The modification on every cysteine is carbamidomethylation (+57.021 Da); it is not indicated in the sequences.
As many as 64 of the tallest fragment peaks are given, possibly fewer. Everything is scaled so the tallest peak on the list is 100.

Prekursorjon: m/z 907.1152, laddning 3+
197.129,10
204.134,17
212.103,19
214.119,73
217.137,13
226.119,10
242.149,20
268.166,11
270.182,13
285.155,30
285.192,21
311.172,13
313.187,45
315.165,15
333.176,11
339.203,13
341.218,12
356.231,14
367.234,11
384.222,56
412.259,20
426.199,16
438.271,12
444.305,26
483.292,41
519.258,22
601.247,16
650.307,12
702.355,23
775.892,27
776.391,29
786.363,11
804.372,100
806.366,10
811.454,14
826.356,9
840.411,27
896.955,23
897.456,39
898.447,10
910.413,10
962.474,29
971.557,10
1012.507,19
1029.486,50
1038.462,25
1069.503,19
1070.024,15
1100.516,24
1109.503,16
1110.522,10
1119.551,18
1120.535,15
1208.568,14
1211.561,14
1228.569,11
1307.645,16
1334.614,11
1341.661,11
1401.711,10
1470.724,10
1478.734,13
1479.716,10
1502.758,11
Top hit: AAAVAVVAGDEWTHLQAPQPGMWEGK
Assignment confidence: 0.99
Also possible: none close
Modified residues: none
Elemental formula: C122H183N33O36S
Explained intensity: 51%
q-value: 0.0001
Organism: Dreissena polymorpha
Neutral mass: 2718.324 Da
Order not fixed by the main ion series: A8-T13, P18-Q19, P20-G21, G25-K26
Fragment annotation: 204.134: y2 | 214.119: b3 | 226.119: PQ internal | 242.149: LQ internal | 270.182: VAV internal | 285.192: a4 | 313.187: b4 | 315.165: y3-H2O | 333.176: y3 | 341.218: AVAV internal | 356.231: a5 | 384.222: b5 | 483.292: b6 | 519.258: y4 | 601.247: PGMWE internal | 650.307: y5 | 786.363: y7-H2O | 804.372: y7 | 1029.486: y9 | 1069.503: y19(2+) | 1100.516: y10 | 1110.522: y20-NH3(2+) | 1211.561: y11-NH3 | 1228.569: y11 | 1341.661: y12 | 1478.734: y13

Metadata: The sample analysed here came from Dreissena polymorpha. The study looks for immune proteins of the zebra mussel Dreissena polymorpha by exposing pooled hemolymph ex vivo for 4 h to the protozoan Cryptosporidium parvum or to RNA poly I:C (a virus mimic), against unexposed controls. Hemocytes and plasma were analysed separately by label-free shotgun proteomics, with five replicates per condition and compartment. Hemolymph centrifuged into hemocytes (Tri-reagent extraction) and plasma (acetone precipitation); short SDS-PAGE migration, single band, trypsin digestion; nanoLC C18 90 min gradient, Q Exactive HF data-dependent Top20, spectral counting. Enzyme used for proteolysis: trypsin. Measurements were performed with Q Exactive HF as the instrument.